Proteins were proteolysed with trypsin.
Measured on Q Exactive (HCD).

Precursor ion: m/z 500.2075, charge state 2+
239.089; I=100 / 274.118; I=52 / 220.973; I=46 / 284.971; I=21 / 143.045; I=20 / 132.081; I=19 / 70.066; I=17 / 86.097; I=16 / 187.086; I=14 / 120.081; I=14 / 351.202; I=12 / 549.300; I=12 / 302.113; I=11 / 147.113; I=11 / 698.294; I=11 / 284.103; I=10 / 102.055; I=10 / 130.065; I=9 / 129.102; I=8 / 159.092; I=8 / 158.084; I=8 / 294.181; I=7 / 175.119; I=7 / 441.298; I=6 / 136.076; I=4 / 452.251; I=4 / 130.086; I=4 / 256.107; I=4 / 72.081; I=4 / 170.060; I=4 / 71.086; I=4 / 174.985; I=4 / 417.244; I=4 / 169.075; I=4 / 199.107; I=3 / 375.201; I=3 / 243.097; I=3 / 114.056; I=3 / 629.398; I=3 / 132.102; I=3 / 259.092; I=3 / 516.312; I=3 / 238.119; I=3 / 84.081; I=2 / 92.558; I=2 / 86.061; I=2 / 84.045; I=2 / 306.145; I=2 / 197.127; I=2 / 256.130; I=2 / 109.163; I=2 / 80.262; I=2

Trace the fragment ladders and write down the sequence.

The precursor sits at m/z 500.2075 with charge 2+, so the neutral mass is 998.400 Da.

In the y series, reading runs from the C-terminus and begins at water plus a proton (19.018):
y1 147.113: +128.095 = K
y2 294.181: +147.068 = F
y3 351.202: +57.021 = G
y4 452.251: +101.049 = T
y5 549.300: +97.049 = P
y6 698.294: +148.994 = C(+45.99)
Final y -> MH+: 301.11 = maybe D + W; order not shown

So far the sequence reads <gap 301.11>C(mmts)PTGFK, with masses in place of the unread parts.

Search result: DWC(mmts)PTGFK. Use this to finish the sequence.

Gap 301.11 -> DW (301.106)
Whole peptide: calculated 998.399 Da, measured 998.400.

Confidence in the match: secure, 98%
Annotation:
147.113  y1
294.181  y2
351.202  y3
452.251  y4
549.300  y5
698.294  y6
302.113  b2
129.102  y1-H2O
130.086  y1-NH3
284.103  b2-H2O
274.118  a2
238.119  int PTG-H2O
256.130  int PTG
306.145  int TGF
70.066  Imm-P
84.081  Imm-K-NH3
120.081  Imm-F
159.092  Imm-W